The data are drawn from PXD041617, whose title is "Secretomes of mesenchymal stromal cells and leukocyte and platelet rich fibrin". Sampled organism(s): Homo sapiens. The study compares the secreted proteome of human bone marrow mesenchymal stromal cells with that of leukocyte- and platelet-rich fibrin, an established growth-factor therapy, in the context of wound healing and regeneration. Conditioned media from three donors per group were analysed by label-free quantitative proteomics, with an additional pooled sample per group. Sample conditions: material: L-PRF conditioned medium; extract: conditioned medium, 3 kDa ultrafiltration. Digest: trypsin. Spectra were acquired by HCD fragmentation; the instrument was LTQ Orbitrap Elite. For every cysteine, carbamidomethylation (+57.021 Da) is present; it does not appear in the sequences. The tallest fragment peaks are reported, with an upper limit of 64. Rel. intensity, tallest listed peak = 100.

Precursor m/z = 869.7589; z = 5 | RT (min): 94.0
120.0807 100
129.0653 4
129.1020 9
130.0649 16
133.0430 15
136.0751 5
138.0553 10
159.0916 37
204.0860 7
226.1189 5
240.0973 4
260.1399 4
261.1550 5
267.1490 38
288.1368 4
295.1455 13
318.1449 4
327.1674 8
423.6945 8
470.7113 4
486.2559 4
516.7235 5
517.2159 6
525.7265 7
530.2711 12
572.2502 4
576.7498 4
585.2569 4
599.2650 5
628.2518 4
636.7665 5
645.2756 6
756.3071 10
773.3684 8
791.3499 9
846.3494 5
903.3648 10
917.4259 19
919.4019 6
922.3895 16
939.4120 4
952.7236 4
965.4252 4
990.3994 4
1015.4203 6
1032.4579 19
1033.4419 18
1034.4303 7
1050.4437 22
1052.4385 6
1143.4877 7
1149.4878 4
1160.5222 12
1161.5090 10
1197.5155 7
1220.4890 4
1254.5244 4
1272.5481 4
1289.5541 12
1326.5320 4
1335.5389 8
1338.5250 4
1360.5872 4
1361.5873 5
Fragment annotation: none
Rank 1: no confident match